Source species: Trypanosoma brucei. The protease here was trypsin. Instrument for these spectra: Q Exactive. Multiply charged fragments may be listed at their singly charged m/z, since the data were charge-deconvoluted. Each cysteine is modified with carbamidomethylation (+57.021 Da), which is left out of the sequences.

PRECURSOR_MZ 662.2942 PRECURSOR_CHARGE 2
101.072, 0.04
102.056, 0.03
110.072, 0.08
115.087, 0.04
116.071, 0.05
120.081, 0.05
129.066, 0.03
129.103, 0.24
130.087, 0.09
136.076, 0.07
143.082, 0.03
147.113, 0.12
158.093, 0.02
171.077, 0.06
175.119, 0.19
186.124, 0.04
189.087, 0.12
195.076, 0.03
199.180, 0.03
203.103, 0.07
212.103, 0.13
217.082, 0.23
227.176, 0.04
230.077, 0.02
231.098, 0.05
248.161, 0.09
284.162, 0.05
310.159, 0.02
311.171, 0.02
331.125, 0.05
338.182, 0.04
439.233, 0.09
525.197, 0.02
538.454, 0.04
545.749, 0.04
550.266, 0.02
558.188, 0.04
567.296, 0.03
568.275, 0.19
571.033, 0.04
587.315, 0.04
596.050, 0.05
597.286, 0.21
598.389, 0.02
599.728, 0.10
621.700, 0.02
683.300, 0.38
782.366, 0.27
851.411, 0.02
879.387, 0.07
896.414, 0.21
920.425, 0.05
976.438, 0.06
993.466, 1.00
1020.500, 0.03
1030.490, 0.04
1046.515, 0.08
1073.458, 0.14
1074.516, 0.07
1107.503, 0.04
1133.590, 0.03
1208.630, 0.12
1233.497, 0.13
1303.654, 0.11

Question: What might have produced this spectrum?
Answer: TDNPNVDETYR
Confidence in the match: very high

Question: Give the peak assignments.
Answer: 175.12 [y1], 338.18 [y2], 439.23 [y3], 568.28 [y4], 683.30 [y5], 782.37 [y6], 896.41 [y7], 993.47 [y8], 1107.50 [y9], 217.08 [b2], 331.13 [b3], 158.09 [y1-NH3], 550.27 [y4-H2O], 879.39 [y7-NH3], 976.44 [y8-NH3], 545.75 [y9-NH3^2], 525.20 [b5-NH3], 189.09 [a2], 203.10 [internal ET-CO], 212.10 [internal NP], 230.08 [internal DN], 231.10 [internal ET], 311.17 [internal PNV], 102.06 [imm. E], 136.08 [imm. Y]

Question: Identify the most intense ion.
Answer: mz=993.466; ion=y8; description=the last 8 residues (PNVDETYR), charge 1+